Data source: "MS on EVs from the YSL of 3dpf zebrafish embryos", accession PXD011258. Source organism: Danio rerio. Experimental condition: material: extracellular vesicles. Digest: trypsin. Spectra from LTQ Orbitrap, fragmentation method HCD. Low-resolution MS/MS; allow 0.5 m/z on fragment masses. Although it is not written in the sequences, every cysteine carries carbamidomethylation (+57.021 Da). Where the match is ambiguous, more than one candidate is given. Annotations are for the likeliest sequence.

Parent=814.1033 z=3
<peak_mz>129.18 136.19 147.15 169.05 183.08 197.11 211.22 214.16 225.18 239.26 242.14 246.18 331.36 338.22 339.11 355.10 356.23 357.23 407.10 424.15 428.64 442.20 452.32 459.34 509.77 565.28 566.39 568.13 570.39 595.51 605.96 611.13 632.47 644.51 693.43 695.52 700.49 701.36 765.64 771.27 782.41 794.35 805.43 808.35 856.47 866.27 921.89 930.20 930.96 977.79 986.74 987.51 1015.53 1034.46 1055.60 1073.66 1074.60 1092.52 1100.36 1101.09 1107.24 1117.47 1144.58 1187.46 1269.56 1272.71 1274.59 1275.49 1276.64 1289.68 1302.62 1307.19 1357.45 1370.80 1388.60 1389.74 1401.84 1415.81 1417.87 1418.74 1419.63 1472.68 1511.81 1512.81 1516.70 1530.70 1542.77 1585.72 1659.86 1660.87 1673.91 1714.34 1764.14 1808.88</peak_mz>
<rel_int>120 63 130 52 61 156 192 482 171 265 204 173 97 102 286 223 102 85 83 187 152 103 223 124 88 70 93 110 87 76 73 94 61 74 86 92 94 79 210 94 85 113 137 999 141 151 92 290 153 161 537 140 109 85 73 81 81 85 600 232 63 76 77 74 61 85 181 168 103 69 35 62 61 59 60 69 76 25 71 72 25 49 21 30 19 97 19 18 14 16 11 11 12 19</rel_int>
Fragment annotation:
- 129.18: y1-H2O
- 147.15: y1
- 214.16: a2
- 225.18: b2-NH3
- 242.14: b2
- 331.36: y3
- 338.22: b3-H2O
- 339.11: b3-NH3
- 442.20: y4-NH3
- 452.32: b4-NH3
- 459.34: y4
- 565.28: b5-NH3
- 693.43: b6-H2O
- 700.49: y12-H2O^2
- 782.41: b7
- 808.35: p-H2O^3
- 856.47: y15-H2O^2
- 930.20: y16^2
- 986.74: y17^2
- 1073.66: y9
- 1100.36: y19^2
- 1417.87: y12
- 1418.74: y12 13C
- 1512.81: y13-H2O
- 1530.70: y13
Possible sequences:
1. QINILEAQIESQKEELDQALK [very strong, 99%]
Modifications: none
Chemical formula: C105H178N28O38
Theoretical neutral mass: 2439.2857 Da